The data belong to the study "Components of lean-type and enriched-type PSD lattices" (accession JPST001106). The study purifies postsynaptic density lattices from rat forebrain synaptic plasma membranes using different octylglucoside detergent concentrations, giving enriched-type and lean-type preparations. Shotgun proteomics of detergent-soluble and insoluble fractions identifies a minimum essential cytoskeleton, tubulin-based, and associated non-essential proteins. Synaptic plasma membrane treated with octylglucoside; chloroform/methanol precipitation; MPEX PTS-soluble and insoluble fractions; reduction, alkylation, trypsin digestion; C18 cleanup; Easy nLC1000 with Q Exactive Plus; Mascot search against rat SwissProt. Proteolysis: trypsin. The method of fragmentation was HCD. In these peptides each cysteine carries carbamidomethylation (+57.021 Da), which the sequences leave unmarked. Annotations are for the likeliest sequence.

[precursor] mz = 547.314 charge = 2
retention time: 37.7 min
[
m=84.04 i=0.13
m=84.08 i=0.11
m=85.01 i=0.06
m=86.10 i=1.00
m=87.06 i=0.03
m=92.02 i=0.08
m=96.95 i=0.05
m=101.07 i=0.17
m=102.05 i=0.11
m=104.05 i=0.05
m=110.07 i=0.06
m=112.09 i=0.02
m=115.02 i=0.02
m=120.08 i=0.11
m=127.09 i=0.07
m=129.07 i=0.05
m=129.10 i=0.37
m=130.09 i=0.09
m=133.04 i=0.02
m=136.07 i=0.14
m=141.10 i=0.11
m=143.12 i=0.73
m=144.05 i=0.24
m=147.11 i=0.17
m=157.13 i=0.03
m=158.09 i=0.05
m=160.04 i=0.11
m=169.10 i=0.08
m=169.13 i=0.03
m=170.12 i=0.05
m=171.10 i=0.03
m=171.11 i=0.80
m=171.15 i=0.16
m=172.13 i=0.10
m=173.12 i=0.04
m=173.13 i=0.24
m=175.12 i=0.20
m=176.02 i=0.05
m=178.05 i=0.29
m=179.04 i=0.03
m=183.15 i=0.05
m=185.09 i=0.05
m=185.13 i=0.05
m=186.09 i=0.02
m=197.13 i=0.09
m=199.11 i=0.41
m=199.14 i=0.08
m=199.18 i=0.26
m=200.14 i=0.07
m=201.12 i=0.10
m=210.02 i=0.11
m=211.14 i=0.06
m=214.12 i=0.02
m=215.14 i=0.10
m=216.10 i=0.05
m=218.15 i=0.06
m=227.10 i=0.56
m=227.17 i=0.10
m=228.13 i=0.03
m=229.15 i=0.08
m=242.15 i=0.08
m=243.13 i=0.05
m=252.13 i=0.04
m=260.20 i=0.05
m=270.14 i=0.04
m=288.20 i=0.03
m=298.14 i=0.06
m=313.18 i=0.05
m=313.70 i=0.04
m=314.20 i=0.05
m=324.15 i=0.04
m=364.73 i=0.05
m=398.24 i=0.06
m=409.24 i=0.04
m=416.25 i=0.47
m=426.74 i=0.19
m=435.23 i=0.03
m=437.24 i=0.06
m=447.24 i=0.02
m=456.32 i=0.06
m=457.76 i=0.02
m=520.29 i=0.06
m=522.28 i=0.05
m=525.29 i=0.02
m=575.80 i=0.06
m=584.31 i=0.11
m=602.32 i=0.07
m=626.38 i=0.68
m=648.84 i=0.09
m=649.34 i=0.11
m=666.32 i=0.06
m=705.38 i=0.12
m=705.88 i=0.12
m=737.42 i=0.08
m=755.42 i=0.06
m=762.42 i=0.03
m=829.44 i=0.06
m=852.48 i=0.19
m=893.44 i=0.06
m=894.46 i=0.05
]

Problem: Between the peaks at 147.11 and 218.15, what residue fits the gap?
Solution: Subtraction gives 71.04, which matches the residue mass of alanine (A) (71.04).

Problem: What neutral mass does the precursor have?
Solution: 1092.613 Da; that is (m/z − 1.00728) times 2.

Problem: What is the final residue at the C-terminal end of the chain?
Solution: That is lysine (K).

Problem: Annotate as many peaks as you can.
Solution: 84.04 immonium E-H2O; 84.08 immonium K-NH3; 86.10 immonium L/I; 102.05 immonium E; 129.10 y1-H2O; 130.09 y1-NH3; 143.12 a2; 147.11 y1; 171.11 b2; 200.14 y2-H2O; 201.12 y2-NH3; 218.15 y2; 242.15 b3; 252.13 int. PTA-H2O; 270.14 int. PTA; 298.14 int. APE; 313.70 y6^2; 324.15 int. PEP; 398.24 y4-H2O; 409.24 int. PLPT; 416.25 y4; 426.74 y8^2; 437.24 int. PEPL; 626.38 y6; 737.42 y7-H2O; 755.42 y7; 852.48 y8

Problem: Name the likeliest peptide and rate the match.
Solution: GLAPEPLPTAK (99%)

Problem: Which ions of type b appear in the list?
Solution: b2 and b3.

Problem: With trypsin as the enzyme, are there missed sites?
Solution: No missed sites.